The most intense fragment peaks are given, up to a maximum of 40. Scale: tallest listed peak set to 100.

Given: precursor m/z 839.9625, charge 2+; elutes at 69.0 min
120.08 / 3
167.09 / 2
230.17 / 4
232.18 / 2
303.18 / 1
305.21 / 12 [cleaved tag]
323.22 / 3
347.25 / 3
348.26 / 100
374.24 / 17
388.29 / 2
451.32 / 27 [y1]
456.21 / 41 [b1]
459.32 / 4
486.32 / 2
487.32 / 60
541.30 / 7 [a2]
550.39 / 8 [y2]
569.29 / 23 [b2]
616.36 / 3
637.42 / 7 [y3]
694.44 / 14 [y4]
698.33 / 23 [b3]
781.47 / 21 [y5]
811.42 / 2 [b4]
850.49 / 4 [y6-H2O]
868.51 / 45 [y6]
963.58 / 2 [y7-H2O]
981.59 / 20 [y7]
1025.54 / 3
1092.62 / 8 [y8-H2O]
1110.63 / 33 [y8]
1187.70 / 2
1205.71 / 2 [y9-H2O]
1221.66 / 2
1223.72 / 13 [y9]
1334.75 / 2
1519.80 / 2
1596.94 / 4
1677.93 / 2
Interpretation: [TMTpro]-C[Trioxidation]IELSSGSVK[TMTpro], probability 0.90
Modified residues: a TMTpro tag on the N-terminus, trioxidation on C1 and a TMTpro tag on K10
Explained intensity: 58%
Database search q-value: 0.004
Protein: Sodium/potassium-transporting ATPase subunit alpha-3 (Atp1a3, P06687)
Taxon: Rattus norvegicus
Observed mass: 1677.910 Da
Order not shown by the fragments: none

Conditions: organism=Rattus norvegicus. Recorded for this sample: material: hippocampus; time: aged (70 weeks old at start); tmt mix: ethanol gavage and water gavage rats; fraction: 23. The peptides come from proteins digested with trypsin. The experiment used Q Exactive HF as its mass spectrometer.